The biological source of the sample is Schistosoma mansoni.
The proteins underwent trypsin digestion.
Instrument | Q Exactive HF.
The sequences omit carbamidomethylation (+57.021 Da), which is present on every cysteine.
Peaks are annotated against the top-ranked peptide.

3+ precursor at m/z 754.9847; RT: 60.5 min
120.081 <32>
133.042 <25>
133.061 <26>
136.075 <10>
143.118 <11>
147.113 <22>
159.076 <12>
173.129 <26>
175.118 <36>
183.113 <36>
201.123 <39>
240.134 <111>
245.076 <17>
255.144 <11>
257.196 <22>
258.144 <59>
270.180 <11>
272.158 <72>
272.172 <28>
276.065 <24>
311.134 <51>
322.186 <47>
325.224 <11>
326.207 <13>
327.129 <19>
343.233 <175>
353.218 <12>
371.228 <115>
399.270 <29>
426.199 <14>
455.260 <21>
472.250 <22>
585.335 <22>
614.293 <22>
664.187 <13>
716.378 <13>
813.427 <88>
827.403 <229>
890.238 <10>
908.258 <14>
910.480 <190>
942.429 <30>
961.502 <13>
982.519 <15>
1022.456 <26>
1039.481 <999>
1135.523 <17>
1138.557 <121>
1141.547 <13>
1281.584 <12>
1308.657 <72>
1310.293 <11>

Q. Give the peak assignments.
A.
immonium C(cam): 133.042
y1: 175.118
y2-NH3: 255.144
y2: 272.172
b2: 276.065
y4: 472.250
y5: 585.335
b6: 664.187
y6: 716.378
y7: 813.427
b8-H2O: 890.238
b8: 908.258
y8: 910.480
y10: 1141.547

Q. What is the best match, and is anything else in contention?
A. DCSDGEDELTCAPPMIAEPR
Probability correct: 0.90
Likely interfering peptide: VTGLVPDNVYEFR (2+, m/z 754.89): b2 201.123, b3 258.144, y2 322.186, b4 371.228, y4 614.293, y6 827.403, y7 942.429, y8 1039.481, y9 1138.557, y11 1308.657